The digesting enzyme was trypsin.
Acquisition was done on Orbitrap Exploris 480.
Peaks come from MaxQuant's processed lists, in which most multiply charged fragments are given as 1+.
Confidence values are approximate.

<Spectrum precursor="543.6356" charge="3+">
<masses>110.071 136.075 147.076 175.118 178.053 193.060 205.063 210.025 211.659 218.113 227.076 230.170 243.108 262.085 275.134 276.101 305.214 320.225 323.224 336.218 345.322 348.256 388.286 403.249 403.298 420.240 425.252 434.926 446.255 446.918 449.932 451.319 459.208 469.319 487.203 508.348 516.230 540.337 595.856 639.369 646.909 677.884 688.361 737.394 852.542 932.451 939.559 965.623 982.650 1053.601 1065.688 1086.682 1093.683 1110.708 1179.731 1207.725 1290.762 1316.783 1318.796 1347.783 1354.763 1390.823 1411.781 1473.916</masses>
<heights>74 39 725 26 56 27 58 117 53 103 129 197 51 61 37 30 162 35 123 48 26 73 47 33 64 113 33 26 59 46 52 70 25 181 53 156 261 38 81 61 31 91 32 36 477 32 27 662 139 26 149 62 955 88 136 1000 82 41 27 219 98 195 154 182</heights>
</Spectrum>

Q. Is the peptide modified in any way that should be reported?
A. The answer is yes: a TMTpro tag on the N-terminus, a TMTpro tag on K2 and oxidation on M6.

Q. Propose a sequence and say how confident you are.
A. [TMTpro]-DK[TMTpro]LQNM[Oxidation]GAQ
Probability: 99%
Alternatives: -

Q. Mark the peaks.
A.
147.076 → y(1)
218.113 → y(2)
275.134 → y(3)
420.240 → b(1)
852.542 → b(2)
965.623 → b(3)
1093.683 → b(4)
1207.725 → b(5)
1354.763 → b(6)
677.884 → b(6)++
1411.781 → b(7)
595.856 → b(5)-NH3++
1290.762 → b(6)-CH4SO
1347.783 → b(7)-CH4SO
1065.688 → a(4)
1179.731 → a(5)
205.063 → int. M[Oxidation]G
243.108 → int. QN
262.085 → int. NM[Oxidation]
276.101 → int. M[Oxidation]GA
305.214 → cleaved tag

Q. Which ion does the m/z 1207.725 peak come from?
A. The signal at m/z 1207.725 corresponds to b(5), namely the first 5 residues (DKLQN), charge 1+.

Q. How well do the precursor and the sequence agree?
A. By calculation the m/z is 543.6356, which means an error of +0.1 ppm.

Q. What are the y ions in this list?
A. y1, y2 and y3.